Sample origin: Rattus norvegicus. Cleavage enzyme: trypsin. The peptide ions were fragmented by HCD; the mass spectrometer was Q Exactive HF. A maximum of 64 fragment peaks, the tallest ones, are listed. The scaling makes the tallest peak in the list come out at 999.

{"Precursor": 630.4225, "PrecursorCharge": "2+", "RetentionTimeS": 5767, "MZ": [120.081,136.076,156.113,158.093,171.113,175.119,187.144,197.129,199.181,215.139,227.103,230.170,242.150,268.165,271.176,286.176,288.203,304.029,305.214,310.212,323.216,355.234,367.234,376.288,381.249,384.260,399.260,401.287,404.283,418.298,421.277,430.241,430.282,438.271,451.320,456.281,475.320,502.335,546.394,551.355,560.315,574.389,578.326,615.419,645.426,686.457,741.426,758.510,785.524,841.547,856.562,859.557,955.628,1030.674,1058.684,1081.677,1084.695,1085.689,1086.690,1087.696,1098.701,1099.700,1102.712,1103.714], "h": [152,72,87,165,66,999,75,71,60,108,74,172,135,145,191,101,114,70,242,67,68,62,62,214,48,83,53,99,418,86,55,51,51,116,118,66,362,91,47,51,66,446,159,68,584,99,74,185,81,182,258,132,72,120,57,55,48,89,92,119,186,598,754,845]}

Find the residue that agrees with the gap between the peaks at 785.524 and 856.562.
The two peaks differ by 71.038; this matches alanine (A), residue mass 71.037.

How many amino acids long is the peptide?
Number of residues: 9.

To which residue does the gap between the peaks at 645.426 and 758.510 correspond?
The peaks are 113.084 apart, matching leucine or isoleucine (L/I) with residue mass 113.084.

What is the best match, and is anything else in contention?
[TMTpro]-VAVALTLLR
Match probability: 0.99
Close rivals: none

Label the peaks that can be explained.
  158.093 y1-NH3
  171.113 internal-AV
  175.119 y1
  187.144 internal-LT-CO
  197.129 internal-LT-H2O
  215.139 internal-LT
  242.150 internal-AVA
  268.165 internal-ALT-H2O
  271.176 y2-NH3
  286.176 internal-ALT
  288.203 y2
  305.214 tag ion
  355.234 internal-AVAL
  376.288 a1
  384.260 y3-NH3
  399.260 internal-ALTL
  401.287 y3
  404.283 b1
  475.320 b2
  502.335 y4
  546.394 a3
  574.389 b3
  615.419 y5
  645.426 b4
  686.457 y6
  758.510 b5
  785.524 y7
  841.547 b6-H2O
  856.562 y8
  859.557 b6

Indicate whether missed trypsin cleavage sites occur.
There are none.

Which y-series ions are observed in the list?
y1, y2, y3, y4, y5, y6, y7 and y8.

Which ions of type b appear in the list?
b1, b2, b3, b4, b5 and b6.